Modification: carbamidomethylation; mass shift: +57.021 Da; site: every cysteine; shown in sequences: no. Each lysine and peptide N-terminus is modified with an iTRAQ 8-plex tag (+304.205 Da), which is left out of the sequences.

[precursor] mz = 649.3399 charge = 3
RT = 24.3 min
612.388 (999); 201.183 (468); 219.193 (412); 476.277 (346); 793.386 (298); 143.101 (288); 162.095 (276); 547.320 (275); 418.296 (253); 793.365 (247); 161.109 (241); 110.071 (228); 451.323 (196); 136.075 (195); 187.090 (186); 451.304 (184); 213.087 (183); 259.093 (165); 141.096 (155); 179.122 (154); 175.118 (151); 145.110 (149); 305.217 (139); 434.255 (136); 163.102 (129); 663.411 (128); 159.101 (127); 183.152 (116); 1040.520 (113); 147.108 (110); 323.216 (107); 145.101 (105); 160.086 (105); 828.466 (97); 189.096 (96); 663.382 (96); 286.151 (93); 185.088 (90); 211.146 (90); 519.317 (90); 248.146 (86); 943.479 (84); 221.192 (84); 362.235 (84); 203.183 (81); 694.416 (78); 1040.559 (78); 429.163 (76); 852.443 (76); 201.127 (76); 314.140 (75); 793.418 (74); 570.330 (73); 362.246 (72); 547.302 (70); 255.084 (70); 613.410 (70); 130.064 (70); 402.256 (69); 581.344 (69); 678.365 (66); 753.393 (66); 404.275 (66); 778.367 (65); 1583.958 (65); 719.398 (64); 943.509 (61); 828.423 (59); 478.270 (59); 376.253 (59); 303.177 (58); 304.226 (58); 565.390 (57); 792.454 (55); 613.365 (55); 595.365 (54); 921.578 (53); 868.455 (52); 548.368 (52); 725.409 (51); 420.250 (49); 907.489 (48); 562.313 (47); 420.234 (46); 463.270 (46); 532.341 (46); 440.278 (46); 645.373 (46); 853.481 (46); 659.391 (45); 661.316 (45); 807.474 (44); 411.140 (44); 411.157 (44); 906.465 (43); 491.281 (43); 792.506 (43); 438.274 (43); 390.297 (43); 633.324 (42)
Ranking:
1. GNAMDLPDTDPLVQR - 0.99
Mods: only the fixed ones
Formula: C75[13C]7H136N23[15N]O28S
Monoisotopic mass: 1944.9882 Da
Precursor mass error: +5.0 ppm
Cleavages seen: 11 of 14
Residues whose order the peaks leave open: T9-D10, P11-V13
Peaks accounted for: 175.118 [y1] | 286.151 [y2-NH3] | 303.177 [y2] | 362.235 [b1] | 429.163 [int. PDTD] | 438.274 [int. PLVQ] | 476.277 [b2] | 519.317 [a3] | 547.320 [b3] | 595.365 [y5-NH3] | 612.388 [y5] | 661.316 [b4-NH3] | 678.365 [b4] | 793.386 [b5] | 828.466 [y7] | 906.465 [b6] | 943.479 [y8] | 1040.520 [y9]

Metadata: Sampled organism(s): Arachis hypogaea. The sample: run type: fraction series; material: shell; extract: high-pH reversed-phase peptide fraction; itraq channels: mixed treatment conditions. Proteins were digested with trypsin. The peptides were measured on TripleTOF 5600.